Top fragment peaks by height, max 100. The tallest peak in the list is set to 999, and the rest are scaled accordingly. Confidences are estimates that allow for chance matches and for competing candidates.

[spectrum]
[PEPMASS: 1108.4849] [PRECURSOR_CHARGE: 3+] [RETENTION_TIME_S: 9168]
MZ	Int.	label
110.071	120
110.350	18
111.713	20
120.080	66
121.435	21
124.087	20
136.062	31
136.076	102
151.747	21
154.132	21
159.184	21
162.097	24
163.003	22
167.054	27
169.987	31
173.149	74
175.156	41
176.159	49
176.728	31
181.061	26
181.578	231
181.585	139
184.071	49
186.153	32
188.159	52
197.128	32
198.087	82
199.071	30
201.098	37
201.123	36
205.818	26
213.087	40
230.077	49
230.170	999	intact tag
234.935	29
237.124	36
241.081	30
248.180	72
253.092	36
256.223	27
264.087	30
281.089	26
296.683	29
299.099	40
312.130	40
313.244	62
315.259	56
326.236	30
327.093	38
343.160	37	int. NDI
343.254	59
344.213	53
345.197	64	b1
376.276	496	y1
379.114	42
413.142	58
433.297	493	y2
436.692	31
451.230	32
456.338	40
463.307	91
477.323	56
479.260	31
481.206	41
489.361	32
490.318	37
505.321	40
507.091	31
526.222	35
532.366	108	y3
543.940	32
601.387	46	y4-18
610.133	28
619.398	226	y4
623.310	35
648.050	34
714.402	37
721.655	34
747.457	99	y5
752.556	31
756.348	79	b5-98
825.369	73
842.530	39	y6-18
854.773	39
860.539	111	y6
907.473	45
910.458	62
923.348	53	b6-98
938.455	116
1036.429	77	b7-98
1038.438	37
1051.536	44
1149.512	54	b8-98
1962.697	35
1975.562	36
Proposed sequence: [TMT6plex]-DNNS[Phospho]NS[Phospho]IIANS[Phospho]QINS[Phospho]NDILQSVGK[TMT6plex]
Confidence in the match: high, 85%
Not ruled out: n/a
Monoisotopic mass: 3322.4328 Da; Intensity explained: 45%; Protein match: Copper-transporting ATPase (PF3D7_0904900, Q8I3A0); Protein positions: 1661-1684; Order taken from the database: N2-I18

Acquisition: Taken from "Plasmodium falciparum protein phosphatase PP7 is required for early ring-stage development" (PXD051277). The sample derives from Plasmodium falciparum 3D7. Experimental condition: strain: 3D7 DiCre PP7-HA:loxP; material: schizonts (saponin-lysed parasite pellet); medium: RPMI 1640 with Albumax II in human erythrocytes; extract: SMOAC phosphopeptide enrichment, basic reversed-phase fractionation; tmt channels: vehicle (DMSO) vs rapamycin-induced PP7 disruption, 5 each; fraction: fraction 4. Cleavage enzyme: trypsin. Instrument = Orbitrap Eclipse; fragmentation = HCD.